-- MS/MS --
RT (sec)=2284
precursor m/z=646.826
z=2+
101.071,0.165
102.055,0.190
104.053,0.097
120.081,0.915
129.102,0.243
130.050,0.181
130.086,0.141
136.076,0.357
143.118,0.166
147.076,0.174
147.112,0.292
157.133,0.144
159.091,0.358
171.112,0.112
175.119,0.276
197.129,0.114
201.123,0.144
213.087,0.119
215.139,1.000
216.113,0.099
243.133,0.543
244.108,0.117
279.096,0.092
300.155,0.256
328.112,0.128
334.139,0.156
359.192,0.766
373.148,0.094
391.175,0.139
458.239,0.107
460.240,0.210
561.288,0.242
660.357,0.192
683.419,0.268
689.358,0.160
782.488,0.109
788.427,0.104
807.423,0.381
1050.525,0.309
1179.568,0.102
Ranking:
1. IEGWFVTTPDK | 90%
Formula: C61H89N13O18; Calculated monoisotopic mass: 1291.6449 Da; Cleavages seen: 9 of 10; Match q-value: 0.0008; Protein: CSD domain-containing protein (PCOR1329_LOCUS890, A0ABN9PD03); Precursor neutral mass: 1291.637 Da; Order not fixed by the main ion series: P9-D10
Peak identities: 215.14 = a2, 120.08 = Imm-F, 359.19 = y3, 243.13 = b2, 807.42 = y7, 159.09 = Imm-W, 1050.53 = y9, 147.11 = y1, 300.16 = b3, 129.10 = y1-H2O, 561.29 = y5, 460.24 = y4, 660.36 = y6, 102.06 = Imm-E, 201.12 = internal VT, 130.09 = y1-NH3, 391.18 = internal GWF, 213.09 = internal PD, 244.11 = internal GW, 1179.57 = y10, 216.11 = internal GW-CO, 373.15 = internal EGW

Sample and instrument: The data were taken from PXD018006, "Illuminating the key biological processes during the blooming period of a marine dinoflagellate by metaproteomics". Sample origin: Prorocentrum donghaiense. Proteolysis was carried out with trypsin. Mass spectrometer: Q Exactive HF. Fragmentation method: HCD.